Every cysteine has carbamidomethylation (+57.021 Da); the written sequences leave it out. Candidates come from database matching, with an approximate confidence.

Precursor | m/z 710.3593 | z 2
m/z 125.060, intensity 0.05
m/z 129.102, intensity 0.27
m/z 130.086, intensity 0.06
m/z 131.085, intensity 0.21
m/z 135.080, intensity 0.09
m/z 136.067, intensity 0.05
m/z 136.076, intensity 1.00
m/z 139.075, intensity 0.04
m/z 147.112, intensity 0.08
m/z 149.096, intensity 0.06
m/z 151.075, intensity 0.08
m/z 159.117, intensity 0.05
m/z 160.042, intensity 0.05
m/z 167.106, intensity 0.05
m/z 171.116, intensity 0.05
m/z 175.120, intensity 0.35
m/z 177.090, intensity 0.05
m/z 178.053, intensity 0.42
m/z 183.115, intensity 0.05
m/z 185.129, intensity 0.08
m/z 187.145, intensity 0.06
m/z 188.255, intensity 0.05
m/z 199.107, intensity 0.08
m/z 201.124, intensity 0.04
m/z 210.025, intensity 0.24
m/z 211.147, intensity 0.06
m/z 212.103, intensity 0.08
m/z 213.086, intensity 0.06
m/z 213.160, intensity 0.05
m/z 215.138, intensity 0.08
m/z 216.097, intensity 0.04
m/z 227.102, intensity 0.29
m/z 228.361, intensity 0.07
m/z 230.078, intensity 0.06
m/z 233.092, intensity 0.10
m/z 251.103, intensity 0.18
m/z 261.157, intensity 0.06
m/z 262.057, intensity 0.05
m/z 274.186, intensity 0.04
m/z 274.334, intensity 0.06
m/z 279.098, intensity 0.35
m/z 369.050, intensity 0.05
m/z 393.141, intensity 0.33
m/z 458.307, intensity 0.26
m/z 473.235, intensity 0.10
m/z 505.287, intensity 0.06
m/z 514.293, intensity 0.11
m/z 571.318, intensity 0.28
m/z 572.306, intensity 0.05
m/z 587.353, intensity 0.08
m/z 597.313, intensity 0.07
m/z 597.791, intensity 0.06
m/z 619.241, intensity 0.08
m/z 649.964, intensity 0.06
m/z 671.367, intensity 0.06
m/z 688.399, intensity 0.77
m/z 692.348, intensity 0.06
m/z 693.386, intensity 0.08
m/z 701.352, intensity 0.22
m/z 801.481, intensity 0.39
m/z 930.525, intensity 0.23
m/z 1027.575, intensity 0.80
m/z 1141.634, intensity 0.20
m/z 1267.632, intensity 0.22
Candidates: {"YDNPEITEALVR": 0.99}
PTMs: none; Precursor error: -0.1 ppm; Matched intensity: 67%; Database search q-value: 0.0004; Protein match: NAD-dependent epimerase/dehydratase family protein (DDB_G0276473, Q86HU8); Protein positions: 337-348; Organism: Dictyostelium discoideum; Observed mass: 1418.704 Da
Fragment matches: {"immonium Y": 136.08, "y1": 175.12, "int. AL": 185.13, "int. IT-CO": 187.15, "int. PE-CO": 199.11, "int. NP": 212.10, "int. LV": 213.16, "int. IT": 215.14, "int. PE": 227.10, "int. DN": 230.08, "a2": 251.10, "y2": 274.19, "b2": 279.10, "b3": 393.14, "y4": 458.31, "y9-H2O²⁺": 505.29, "y9²⁺": 514.29, "y10²⁺": 571.32, "y5": 587.35, "b5": 619.24, "y6-NH3": 671.37, "y6": 688.40, "precursor-H2O²⁺": 701.35, "y7": 801.48, "y8": 930.53, "y9": 1027.58, "y10": 1141.63}

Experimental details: The sample was taken from Dictyostelium discoideum. Experimental condition: strain: AX3; genotype: wild type; treatment: immunoprecipitation with anti-O-Ser-fucose antibody; extract: anti-FOS immunoprecipitate. Digestion of the proteins employed trypsin. MS instrument: Q Exactive Plus | fragmentation: HCD.